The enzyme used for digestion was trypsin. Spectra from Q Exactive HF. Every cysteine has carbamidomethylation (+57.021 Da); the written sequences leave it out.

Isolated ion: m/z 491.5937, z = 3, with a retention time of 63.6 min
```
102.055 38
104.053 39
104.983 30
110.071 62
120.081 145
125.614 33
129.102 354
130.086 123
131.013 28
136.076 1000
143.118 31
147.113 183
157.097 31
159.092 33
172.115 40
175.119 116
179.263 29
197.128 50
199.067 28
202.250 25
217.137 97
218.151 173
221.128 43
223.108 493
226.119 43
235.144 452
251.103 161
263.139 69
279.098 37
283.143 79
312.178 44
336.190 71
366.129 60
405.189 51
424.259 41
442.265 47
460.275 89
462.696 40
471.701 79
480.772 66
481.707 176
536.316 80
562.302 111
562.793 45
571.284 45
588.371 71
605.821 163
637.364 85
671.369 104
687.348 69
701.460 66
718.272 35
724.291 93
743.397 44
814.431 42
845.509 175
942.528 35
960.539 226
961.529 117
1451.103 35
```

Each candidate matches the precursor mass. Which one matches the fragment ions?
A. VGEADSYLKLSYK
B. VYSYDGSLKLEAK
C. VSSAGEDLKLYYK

Selected: B, VYSYDGSLKLEAK. Tally of matched b and y ions: 3 for A, 12 for B and 3 for C.

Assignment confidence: confident, 99%
Ion assignments: 147.113 -> y1, 218.151 -> y2, 460.275 -> y4, 588.371 -> y5, 701.460 -> y6, 845.509 -> y8, 960.539 -> y9, 480.772 -> y9^2+, 562.302 -> y10^2+, 605.821 -> y11^2+, 687.348 -> y12^2+, 263.139 -> b2, 129.102 -> y1-H2O, 130.086 -> y1-NH3, 442.265 -> y4-H2O, 942.528 -> y9-H2O, 235.144 -> a2, 223.108 -> int YS-CO, 251.103 -> int YS, 279.098 -> int YD, 366.129 -> int SYD, 102.055 -> imm E, 136.076 -> imm Y